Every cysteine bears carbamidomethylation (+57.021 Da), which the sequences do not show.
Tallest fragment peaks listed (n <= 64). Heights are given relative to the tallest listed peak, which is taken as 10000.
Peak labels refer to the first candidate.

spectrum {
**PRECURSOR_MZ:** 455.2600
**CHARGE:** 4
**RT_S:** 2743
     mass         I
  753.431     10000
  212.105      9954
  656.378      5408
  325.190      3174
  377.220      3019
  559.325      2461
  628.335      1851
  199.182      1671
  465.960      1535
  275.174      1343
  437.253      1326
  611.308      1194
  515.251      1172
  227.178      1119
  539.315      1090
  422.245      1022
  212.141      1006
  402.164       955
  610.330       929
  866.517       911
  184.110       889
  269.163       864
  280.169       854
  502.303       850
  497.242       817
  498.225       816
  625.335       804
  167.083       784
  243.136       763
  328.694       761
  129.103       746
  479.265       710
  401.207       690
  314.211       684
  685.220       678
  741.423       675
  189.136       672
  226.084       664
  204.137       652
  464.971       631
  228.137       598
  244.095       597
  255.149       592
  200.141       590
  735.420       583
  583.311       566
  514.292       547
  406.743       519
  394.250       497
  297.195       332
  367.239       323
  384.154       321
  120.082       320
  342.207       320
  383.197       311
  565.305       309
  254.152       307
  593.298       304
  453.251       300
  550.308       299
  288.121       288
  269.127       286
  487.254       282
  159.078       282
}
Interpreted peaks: 204.137: y2 +GK | 275.174: y3 +A | 502.303: y6 +GGL | 559.325: y7 +G | 280.169: y7^2+ | 656.378: y8 +P | 328.694: y8^2+ | 753.431: y9 +P | 377.220: y9^2+ | 866.517: y10 +L | 539.315: y12^2+ +PN | 227.178: b2 +IL | 314.211: b3 +S | 514.292: b5 +AE | 628.335: b6 +N | 741.423: b7 +I | 129.103: y1-H2O | 367.239: b4-H2O | 610.330: b6-H2O | 611.308: b6-NH3 | 199.182: a2 | 159.078: internal-SA | 184.110: internal-PN-CO | 200.141: internal-NI-CO | 212.105: internal-PN | 226.084: internal-EN-H2O | 228.137: internal-NI | 244.095: internal-EN | 269.127: internal-PGGG | 288.121: internal-SAE | 325.190: internal-NIP | 401.207: internal-LSAE | 402.164: internal-SAEN | 422.245: internal-PNLP | 453.251: internal-PGGGLA | 479.265: internal-PPGGGL
Suggested sequence: ILSAENIPNLPPGGGLAGK
Probability: 0.99
Mods: none
Elemental formula: C81H136N22O25
Protein match: Protein phosphatase 1B (PPM1B, O75688)
Protein positions: 341-359
Protein's organism: Homo sapiens
Order taken from the database: A4-E5, P8-N9, G14-L16, G18-K19

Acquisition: The sample comes from Homo sapiens. Peptides were generated by digestion with trypsin. Fragmentation by HCD.